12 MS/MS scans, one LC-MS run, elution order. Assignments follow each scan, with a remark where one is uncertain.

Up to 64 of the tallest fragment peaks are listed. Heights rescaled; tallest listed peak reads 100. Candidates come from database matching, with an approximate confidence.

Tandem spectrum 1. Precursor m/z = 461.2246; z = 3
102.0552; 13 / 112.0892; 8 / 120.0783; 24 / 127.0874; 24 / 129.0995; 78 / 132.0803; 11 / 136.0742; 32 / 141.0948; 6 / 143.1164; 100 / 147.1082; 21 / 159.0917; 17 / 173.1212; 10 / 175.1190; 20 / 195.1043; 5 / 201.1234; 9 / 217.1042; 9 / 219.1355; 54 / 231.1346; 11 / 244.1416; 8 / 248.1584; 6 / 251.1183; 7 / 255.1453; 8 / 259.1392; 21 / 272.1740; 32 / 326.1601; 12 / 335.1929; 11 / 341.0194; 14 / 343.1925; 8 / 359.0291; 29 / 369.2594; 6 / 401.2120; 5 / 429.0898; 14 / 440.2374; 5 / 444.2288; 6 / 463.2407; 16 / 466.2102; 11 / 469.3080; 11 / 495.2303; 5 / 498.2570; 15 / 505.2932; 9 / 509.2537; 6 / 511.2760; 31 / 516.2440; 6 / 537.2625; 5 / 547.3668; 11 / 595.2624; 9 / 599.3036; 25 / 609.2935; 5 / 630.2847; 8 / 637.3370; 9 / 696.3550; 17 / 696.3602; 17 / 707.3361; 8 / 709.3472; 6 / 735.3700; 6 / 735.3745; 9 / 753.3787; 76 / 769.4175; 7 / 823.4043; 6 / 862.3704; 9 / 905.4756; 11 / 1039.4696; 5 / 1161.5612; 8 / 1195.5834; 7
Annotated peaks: 175.1190 (y1 +R) | 272.1740 (y2 +P) | 401.2120 (y3 +E) | 516.2440 (y4 +D) | 630.2847 (y5 +N) | 1039.4696 (y9) | 1195.5834 (y10 +R) | 343.1925 (b2 +WR) | 440.2374 (b3 +P) | 255.1453 (y2-NH3) | 326.1601 (b2-NH3) | 735.3700 (b6-NH3) | 595.2624 (b10-H2O++) | 102.0552 (E immonium) | 159.0917 (W immonium)
Top hit: WRPPTNNDEPR
P(correct): 0.90
Modifications: none; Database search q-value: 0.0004; Cleavage: one end was not made by the enzyme

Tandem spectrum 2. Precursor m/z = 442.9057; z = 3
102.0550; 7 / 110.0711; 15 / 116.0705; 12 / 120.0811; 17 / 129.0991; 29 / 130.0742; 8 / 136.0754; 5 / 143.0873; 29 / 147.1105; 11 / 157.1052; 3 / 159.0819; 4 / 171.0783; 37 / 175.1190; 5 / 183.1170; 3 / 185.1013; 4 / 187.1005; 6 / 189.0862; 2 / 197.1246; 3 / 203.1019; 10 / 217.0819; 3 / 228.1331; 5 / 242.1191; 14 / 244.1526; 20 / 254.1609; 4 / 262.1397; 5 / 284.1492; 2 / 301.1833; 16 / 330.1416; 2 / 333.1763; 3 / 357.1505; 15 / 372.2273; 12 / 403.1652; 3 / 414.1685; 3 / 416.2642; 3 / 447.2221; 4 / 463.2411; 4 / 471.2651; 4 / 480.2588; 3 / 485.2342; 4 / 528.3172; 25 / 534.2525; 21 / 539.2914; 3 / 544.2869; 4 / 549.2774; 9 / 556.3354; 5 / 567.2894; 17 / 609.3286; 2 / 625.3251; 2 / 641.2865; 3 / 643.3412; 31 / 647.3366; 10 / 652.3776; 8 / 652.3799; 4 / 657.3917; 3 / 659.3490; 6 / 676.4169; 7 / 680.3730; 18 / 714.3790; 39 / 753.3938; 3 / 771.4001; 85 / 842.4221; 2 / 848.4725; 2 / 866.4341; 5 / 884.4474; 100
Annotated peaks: 147.1105 (y1 +K) | 262.1397 (y2 +D) | 333.1763 (y3 +A) | 447.2221 (y4 +N) | 534.2525 (y5 +S) | 647.3366 (y6 +L) | 254.1609 (b2 +PR) | 480.2588 (b4 +PE) | 567.2894 (b5 +S) | 284.1492 (b5++) | 680.3730 (b6 +L) | 549.2774 (b5-H2O) | 539.2914 (a5) | 652.3776 (a6) | 102.0550 (E immonium)
Top hit: PRPESLLSNADK
P(correct): 0.90
Modifications: none; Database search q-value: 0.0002

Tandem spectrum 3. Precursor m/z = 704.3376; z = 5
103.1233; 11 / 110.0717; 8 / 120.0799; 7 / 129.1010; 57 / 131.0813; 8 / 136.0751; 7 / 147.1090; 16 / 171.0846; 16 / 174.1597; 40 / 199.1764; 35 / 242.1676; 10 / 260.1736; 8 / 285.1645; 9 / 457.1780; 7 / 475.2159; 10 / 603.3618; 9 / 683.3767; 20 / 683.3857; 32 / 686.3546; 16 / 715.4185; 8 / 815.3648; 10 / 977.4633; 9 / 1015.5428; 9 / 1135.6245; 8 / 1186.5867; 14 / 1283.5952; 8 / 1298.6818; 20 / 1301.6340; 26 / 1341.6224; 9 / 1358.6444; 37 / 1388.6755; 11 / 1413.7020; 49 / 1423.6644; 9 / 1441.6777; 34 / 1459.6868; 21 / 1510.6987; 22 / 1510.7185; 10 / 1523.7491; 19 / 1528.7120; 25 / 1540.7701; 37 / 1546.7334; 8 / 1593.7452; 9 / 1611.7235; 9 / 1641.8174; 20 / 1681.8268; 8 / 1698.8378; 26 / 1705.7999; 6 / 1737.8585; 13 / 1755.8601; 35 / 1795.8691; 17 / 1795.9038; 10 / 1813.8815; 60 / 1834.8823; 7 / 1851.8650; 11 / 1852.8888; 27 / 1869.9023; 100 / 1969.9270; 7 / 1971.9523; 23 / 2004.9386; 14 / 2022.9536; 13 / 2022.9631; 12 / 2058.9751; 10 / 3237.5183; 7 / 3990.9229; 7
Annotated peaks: 1135.6245 (y10) | 1298.6818 (y11 +Y) | 1413.7020 (y12 +D) | 1813.8815 (y17) | 1971.9523 (y19 +TG) | 2058.9751 (y20 +S) | 715.4185 (b6) | 1015.5428 (b9 +DGQ) | 1186.5867 (b11 +GN) | 1301.6340 (b12 +D) | 1358.6444 (b13 +G) | 1459.6868 (b14 +T) | 1546.7334 (b15 +S) | 1523.7491 (y13-H2O) | 1681.8268 (y15-H2O) | 1795.8691 (y17-H2O) | 1852.8888 (y18-H2O) | 977.4633 (y19-H2O++) | 1283.5952 (b12-H2O) | 1341.6224 (b13-NH3) | 1441.6777 (b14-H2O) | 1528.7120 (b15-H2O) | 110.0717 (H immonium) | 120.0799 (F immonium) | 136.0751 (Y immonium)
Top hit: LITHIHDGQGNDGTSTGGGGTQDYFQ[+0.9840]RPTSGTLK
P(correct): 0.80

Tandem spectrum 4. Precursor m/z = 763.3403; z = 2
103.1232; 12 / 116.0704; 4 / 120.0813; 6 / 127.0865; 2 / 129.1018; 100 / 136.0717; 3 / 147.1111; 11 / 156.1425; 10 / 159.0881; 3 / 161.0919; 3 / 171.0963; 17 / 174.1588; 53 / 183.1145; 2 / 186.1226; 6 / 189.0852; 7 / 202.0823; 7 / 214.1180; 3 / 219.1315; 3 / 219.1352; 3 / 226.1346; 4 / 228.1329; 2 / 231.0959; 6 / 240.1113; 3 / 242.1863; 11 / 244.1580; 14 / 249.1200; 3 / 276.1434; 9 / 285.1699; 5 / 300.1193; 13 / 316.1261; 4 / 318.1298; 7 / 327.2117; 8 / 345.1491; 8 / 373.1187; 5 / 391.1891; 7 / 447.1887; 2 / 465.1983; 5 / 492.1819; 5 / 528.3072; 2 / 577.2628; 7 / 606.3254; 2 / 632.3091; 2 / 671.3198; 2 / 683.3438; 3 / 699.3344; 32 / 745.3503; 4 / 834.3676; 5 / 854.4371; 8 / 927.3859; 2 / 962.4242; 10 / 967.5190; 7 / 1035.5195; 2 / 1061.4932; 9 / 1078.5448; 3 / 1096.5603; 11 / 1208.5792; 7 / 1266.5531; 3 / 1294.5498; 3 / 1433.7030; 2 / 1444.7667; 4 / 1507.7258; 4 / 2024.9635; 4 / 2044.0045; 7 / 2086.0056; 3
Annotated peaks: 147.1111 (y1 +K) | 391.1891 (y3 +N[+0.9840]E) | 577.2628 (y4 +W) | 834.3676 (y6 +QE) | 962.4242 (y7 +Q) | 1061.4932 (y8 +V) | 1208.5792 (y9 +F) | 189.0852 (b2 +ST) | 318.1298 (b3 +E) | 465.1983 (b4 +F) | 129.1018 (y1-H2O) | 300.1193 (b3-H2O) | 447.1887 (b4-H2O) | 161.0919 (a2) | 120.0813 (F immonium)
Top hit: STEFVQQEWN[+0.9840]EK
P(correct): 0.90
Modifications: deamidation on N10; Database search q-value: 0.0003

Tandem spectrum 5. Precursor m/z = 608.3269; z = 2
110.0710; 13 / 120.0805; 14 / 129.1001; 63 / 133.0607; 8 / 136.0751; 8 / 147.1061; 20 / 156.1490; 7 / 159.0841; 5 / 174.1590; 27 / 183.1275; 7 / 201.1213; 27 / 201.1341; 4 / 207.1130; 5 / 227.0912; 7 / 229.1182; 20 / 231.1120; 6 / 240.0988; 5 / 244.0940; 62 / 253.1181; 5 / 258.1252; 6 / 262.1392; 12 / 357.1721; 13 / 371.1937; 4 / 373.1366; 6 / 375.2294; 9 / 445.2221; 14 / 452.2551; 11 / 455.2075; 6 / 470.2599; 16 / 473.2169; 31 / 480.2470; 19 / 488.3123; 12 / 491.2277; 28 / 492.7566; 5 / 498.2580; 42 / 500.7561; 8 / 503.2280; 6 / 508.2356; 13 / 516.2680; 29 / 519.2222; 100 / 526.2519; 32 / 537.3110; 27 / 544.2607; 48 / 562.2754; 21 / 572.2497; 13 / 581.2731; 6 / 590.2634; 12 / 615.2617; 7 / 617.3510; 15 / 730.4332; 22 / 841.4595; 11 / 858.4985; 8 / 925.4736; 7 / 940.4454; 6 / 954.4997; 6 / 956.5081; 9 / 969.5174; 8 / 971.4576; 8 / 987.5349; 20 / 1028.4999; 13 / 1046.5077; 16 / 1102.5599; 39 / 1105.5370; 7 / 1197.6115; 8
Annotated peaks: 262.1392 (y2 +DK) | 488.3123 (y4 +LL) | 617.3510 (y5 +E) | 730.4332 (y6 +L) | 858.4985 (y7 +Q) | 987.5349 (y8 +E) | 1102.5599 (y9 +D) | 229.1182 (b2 +ID) | 841.4595 (y7-NH3) | 969.5174 (y8-H2O) | 201.1213 (a2)
Top hit: IDEQLELLDK
P(correct): 0.99
Modifications: none; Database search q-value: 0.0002; Cleavage: one end was not made by the enzyme

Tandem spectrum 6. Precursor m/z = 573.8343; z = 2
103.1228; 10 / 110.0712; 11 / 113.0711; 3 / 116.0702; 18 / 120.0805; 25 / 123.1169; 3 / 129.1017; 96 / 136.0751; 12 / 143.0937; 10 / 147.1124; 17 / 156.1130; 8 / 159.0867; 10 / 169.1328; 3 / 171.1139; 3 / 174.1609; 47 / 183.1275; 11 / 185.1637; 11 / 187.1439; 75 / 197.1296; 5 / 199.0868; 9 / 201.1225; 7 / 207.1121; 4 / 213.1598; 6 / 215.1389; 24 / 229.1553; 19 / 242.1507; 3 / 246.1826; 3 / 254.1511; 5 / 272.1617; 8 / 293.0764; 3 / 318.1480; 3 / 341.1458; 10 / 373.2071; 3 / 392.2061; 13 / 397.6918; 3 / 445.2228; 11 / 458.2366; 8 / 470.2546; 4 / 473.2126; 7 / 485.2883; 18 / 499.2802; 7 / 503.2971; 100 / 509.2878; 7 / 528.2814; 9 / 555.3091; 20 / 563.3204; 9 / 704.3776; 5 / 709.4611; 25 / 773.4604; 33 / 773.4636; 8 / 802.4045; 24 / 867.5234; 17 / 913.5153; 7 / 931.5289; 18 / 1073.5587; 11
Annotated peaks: 147.1124 (y1 +K) | 246.1826 (y2 +V) | 563.3204 (y5 +GM[+15.9949]L) | 773.4604 (y7 +PI) | 931.5289 (y9 +GT) | 215.1389 (b2 +TL) | 272.1617 (b3 +G) | 373.2071 (b4 +T) | 470.2546 (b5 +P) | 129.1017 (y1-H2O) | 229.1553 (y2-NH3) | 709.4611 (y7-CH4SO) | 867.5234 (y9-CH4SO) | 913.5153 (y9-H2O) | 197.1296 (b2-H2O) | 254.1511 (b3-H2O) | 187.1439 (a2) | 318.1480 (int IGM[+15.9949]) | 528.2814 (int PIGM[+15.9949]L)
Top hit: TLGTPIGM[+15.9949]LVK isolated at M+1
P(correct): 0.98
Modifications: oxidation on M8; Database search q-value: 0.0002

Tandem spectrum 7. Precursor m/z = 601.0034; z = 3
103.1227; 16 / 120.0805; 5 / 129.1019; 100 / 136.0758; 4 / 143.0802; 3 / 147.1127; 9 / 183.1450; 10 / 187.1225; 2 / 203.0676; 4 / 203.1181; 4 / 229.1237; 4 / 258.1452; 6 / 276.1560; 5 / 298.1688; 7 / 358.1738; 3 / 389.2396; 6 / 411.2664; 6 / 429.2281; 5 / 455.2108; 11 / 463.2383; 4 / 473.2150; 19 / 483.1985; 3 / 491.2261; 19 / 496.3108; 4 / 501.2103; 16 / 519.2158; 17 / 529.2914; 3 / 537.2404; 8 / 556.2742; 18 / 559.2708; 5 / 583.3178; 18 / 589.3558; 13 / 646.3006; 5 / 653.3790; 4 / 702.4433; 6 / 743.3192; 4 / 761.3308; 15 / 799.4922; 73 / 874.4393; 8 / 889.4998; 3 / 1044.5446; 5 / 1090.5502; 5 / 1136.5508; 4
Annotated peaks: no ion series assigned
Top hit: no reliable match

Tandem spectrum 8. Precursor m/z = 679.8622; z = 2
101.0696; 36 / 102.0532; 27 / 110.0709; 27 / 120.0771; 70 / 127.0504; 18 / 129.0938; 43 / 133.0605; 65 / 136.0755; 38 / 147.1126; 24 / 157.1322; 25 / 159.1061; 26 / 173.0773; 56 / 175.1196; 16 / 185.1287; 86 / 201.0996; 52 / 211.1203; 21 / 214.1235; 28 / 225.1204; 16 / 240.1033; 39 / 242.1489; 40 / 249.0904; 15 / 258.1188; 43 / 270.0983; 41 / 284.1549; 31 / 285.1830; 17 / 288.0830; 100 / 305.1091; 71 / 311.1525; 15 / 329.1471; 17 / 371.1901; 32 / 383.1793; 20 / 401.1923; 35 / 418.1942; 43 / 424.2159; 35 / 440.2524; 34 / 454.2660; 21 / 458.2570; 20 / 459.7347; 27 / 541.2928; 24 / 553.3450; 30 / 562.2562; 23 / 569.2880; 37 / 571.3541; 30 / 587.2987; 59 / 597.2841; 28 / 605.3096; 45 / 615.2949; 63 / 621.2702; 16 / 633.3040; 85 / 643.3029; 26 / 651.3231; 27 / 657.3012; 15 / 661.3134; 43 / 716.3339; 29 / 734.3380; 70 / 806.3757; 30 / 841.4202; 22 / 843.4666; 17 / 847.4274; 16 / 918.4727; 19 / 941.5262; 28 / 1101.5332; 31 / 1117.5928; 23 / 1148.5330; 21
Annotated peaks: 305.1091 (y3 +NGD) | 418.1942 (y4 +L) | 185.1287 (b2 +IA) | 458.2570 (b5 +VSS) | 571.3541 (b6 +I) | 941.5262 (b9 +LQE) | 288.0830 (y3-NH3) | 440.2524 (b5-H2O) | 553.3450 (b6-H2O) | 157.1322 (a2) | 371.1901 (int LQE) | 101.0696 (Q immonium)
Top hit: IAVSSILQELNGD
P(correct): 0.80

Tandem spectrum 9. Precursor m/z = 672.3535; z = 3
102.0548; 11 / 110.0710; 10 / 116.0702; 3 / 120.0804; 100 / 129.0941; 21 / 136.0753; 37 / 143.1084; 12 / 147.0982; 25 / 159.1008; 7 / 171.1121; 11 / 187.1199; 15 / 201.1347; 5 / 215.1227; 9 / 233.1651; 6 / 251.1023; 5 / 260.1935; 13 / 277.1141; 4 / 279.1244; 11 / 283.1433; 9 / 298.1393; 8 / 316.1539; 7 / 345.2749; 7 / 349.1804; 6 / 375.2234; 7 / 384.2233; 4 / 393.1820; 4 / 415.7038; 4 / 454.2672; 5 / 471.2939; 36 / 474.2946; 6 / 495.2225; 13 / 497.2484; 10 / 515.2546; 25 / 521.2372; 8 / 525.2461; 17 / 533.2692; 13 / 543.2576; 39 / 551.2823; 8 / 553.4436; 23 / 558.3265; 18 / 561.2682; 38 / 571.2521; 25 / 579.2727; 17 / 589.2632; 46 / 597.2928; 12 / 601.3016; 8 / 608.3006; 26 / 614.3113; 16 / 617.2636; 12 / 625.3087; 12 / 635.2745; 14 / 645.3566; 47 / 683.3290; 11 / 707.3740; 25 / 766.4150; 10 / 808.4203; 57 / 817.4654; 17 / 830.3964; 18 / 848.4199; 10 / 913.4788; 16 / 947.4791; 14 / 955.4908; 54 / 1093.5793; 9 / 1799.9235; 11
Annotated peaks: 260.1935 (y2 +LK) | 471.2939 (y4 +PN) | 558.3265 (y5 +S) | 645.3566 (y6 +S) | 808.4203 (y7 +Y) | 955.4908 (y8 +F) | 171.1121 (b2 +VA) | 515.2546 (b5 +ESQ) | 614.3113 (b6 +V) | 848.4199 (b8 +FS) | 947.4791 (b9 +V) | 454.2672 (y4-NH3) | 597.2928 (b6-NH3) | 830.3964 (b8-H2O) | 251.1023 (int YS) | 102.0548 (E immonium) | 120.0804 (F immonium) | 136.0753 (Y immonium)
Top hit: VAESQVFSVLFYSSPNLK
P(correct): 0.99
Modifications: none; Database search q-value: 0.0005; Cleavage: one end was not made by the enzyme

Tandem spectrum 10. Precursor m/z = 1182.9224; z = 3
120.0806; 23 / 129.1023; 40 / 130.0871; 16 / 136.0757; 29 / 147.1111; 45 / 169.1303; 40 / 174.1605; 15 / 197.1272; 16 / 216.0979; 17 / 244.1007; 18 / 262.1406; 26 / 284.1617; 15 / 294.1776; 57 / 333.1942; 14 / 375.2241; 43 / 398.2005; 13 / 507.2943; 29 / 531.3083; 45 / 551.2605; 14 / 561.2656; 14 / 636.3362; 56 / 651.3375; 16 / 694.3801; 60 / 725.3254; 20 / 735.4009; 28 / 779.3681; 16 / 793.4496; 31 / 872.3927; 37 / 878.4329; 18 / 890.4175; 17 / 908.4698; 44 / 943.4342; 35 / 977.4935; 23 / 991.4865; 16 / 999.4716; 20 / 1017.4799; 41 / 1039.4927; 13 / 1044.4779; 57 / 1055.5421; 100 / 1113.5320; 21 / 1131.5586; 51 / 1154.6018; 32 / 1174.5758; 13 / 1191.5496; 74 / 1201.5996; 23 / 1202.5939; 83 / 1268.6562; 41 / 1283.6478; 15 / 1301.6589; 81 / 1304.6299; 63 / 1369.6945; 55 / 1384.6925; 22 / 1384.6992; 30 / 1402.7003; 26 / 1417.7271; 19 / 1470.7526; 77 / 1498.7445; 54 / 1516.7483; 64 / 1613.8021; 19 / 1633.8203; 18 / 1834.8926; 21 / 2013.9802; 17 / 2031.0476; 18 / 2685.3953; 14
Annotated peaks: 147.1111 (y1 +K) | 262.1406 (y2 +D) | 375.2241 (y3 +I) | 531.3083 (y5 +GV) | 694.3801 (y6 +Y) | 793.4496 (y7 +V) | 908.4698 (y8 +D) | 1055.5421 (y9 +F) | 1154.6018 (y10 +V) | 1268.6562 (y11 +N) | 1369.6945 (y12 +T) | 1470.7526 (y13 +T) | 1633.8203 (y14 +Y) | 1834.8926 (y16 +SN) | 890.4175 (b7) | 1131.5586 (b9 +QL) | 1202.5939 (b10 +A) | 1301.6589 (b11 +V) | 651.3375 (b11++) | 1402.7003 (b12 +T) | 1516.7483 (b13 +N) | 1613.8021 (b14 +P) | 129.1023 (y1-H2O) | 130.0871 (y1-NH3) | 2013.9802 (y18-NH3) | 872.3927 (b7-H2O) | 1113.5320 (b9-H2O) | 1283.6478 (b11-H2O) | 1384.6925 (b12-H2O) | 1498.7445 (b13-H2O) | 197.1272 (int PV) | 216.0979 (int TN) | 284.1617 (int PVS) | 561.2656 (int PVSNY) | 120.0806 (F immonium) | 136.0757 (Y immonium)
Top hit: EN[+0.9840]LFFTHQLAVTNPVSNYTTNVFDVYGVIDK
P(correct): 0.50

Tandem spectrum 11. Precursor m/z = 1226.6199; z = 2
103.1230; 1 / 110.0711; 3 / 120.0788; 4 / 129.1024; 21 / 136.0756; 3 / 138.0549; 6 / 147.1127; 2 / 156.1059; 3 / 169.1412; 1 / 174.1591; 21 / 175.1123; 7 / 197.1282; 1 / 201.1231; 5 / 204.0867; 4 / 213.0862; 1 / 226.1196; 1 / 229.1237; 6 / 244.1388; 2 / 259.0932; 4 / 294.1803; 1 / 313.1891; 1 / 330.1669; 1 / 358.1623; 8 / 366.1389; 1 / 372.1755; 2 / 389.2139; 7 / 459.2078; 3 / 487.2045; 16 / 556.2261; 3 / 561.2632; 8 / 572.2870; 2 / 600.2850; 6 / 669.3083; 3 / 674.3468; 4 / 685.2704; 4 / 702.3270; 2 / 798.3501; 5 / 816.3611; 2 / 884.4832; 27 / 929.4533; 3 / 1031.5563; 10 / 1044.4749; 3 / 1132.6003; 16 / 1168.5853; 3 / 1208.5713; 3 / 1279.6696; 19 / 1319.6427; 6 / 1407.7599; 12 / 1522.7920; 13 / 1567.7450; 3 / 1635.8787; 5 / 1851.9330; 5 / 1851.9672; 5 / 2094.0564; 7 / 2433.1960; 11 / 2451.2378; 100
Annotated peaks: 389.2139 (y3 +VDR) | 561.2632 (y5 +GD) | 674.3468 (y6 +I) | 884.4832 (y8 +PI) | 1031.5563 (y9 +F) | 1132.6003 (y10 +T) | 1279.6696 (y11 +F) | 1407.7599 (y12 +K) | 1522.7920 (y13 +D) | 1635.8787 (y14 +L) | 1851.9330 (y16 +SE) | 2094.0564 (y18 +EI) | 358.1623 (b3 +DIE) | 487.2045 (b4 +E) | 600.2850 (b5 +I) | 816.3611 (b7 +SE) | 929.4533 (b8 +L) | 1044.4749 (b9 +D) | 1319.6427 (b11 +KF) | 1567.7450 (b13 +TF) | 669.3083 (b6-H2O) | 798.3501 (b7-H2O) | 702.3270 (b12-NH3++) | 201.1231 (a2) | 330.1669 (a3) | 459.2078 (a4) | 2451.2378 (p) | 259.0932 (int EE) | 372.1755 (int IEE) | 120.0788 (F immonium)
Top hit: DIEEISELDKFTFPIIGDVDR isolated at M+1
P(correct): 0.99
Modifications: none; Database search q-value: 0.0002

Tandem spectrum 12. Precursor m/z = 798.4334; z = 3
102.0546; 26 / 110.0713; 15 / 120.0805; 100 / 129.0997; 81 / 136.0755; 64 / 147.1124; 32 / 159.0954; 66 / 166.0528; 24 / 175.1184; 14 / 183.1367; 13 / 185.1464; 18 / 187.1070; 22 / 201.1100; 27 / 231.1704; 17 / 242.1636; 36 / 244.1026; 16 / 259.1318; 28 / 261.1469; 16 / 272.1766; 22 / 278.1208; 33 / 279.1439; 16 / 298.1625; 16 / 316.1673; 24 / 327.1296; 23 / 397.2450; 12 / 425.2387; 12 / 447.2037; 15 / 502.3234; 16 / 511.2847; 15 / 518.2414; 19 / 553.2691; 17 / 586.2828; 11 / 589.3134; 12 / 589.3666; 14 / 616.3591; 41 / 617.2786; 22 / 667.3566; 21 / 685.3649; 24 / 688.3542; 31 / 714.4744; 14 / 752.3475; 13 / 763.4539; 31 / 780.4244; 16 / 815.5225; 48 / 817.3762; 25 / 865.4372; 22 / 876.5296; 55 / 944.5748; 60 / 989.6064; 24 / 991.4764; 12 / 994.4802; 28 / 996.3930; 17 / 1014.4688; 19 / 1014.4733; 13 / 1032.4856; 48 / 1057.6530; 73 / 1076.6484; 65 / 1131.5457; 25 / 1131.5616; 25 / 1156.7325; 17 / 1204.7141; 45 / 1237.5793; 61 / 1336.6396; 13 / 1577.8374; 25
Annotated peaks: 147.1124 (y1 +K) | 502.3234 (y4 +ELI) | 714.4744 (y6 +VL) | 815.5225 (y7 +T) | 944.5748 (y8 +E) | 1057.6530 (y9 +L) | 1156.7325 (y10 +V) | 865.4372 (b8) | 994.4802 (b9 +E) | 1237.5793 (b11 +NE) | 1336.6396 (b12 +V) | 327.1296 (int PND) | 102.0546 (E immonium)
Top hit: LKPNDPEAENEVLETVLELIK
P(correct): 0.90
Modifications: none; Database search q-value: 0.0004; Cleavage: one end was not made by the enzyme

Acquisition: For digestion, trypsin was used.